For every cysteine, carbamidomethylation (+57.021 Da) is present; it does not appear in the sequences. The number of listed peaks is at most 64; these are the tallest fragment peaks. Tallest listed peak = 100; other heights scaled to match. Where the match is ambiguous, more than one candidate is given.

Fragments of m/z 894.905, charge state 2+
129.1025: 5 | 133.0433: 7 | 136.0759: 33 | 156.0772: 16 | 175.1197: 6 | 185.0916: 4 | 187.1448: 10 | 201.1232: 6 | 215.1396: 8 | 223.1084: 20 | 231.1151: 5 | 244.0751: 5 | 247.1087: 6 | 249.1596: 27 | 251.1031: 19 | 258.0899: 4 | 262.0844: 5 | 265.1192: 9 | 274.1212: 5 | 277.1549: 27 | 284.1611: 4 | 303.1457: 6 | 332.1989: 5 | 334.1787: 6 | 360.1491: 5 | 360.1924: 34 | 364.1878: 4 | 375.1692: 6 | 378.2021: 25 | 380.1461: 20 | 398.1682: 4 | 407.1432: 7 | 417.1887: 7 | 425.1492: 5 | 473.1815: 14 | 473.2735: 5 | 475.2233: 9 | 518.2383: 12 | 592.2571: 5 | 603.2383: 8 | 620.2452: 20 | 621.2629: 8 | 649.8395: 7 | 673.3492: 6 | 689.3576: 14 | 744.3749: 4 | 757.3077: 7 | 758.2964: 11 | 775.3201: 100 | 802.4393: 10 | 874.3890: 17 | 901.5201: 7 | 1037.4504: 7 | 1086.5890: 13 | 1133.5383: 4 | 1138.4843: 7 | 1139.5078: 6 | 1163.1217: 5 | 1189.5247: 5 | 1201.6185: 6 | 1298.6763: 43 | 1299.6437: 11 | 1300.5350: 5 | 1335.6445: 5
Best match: LYTLCTYVPCTNFH
Confidence: 99%
Calculated monoisotopic mass: 1787.8011 Da
Matched intensity: 57%
Cleavages seen: 9 of 13
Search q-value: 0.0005
Measured neutral mass: 1787.795 Da
Specificity: one end was not made by the enzyme
Order not shown by the fragments: L1-Y2, L4-T6, P9-C10
Identified fragments:
ion	m/z
Imm-C(cam)	133.04
Imm-Y	136.08
y1	156.08
int TL-CO	187.14
int TL	215.14
int CT-H2O	244.08
int YT-H2O	247.11
a2	249.16
int PC	258.09
int CT	262.08
int YT	265.12
int LC	274.12
b2	277.15
y2	303.15
b3-H2O	360.19
int TYV	364.19
int TLC	375.17
b3	378.20
y3	417.19
int CTY	425.15
int PCTN	473.18
b4-H2O	473.27
y4	518.24
y6-H2O	757.31
y6-NH3	758.30
y6	775.32
y7	874.39
y8	1037.45

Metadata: enzyme=trypsin. Note that fragmentation was by HCD.